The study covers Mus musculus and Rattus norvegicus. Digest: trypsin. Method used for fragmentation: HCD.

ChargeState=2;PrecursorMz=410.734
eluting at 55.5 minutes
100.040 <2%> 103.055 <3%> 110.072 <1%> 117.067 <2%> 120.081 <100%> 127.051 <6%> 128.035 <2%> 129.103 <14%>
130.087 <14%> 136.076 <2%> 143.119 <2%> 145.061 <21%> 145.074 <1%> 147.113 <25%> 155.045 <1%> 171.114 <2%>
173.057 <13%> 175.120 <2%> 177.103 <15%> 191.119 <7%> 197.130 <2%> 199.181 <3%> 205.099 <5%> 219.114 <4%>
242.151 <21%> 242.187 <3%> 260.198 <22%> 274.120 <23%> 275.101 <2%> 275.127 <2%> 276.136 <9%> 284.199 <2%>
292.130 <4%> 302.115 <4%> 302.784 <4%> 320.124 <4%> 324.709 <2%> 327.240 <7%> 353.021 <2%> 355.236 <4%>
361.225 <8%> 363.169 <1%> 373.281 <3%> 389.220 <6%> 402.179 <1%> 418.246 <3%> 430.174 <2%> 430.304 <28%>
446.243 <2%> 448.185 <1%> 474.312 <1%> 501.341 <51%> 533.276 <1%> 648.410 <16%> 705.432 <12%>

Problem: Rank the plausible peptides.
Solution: N(+0.98)GFAGLIK
Conf.: 0.99

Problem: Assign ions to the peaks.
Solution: 120.081 is F immonium; 129.103 is y1-H2O; 130.087 is y1-NH3; 143.119 is int GL-CO; 145.061 is a2; 147.113 is y1; 155.045 is b2-H2O; 171.114 is int GL; 173.057 is b2; 177.103 is int GF-CO; 191.119 is int FA-CO; 205.099 is int GF; 219.114 is int FA; 242.151 is int AGL; 242.187 is y2-H2O; 260.198 is y2; 276.136 is int GFA; 284.199 is int GLI; 292.130 is a3; 302.115 is b3-H2O; 320.124 is b3; 324.709 is y6²⁺; 355.236 is int AGLI; 373.281 is y3; 389.220 is int FAGL; 430.174 is b5-H2O; 430.304 is y4; 448.185 is b5; 501.341 is y5; 648.410 is y6; 705.432 is y7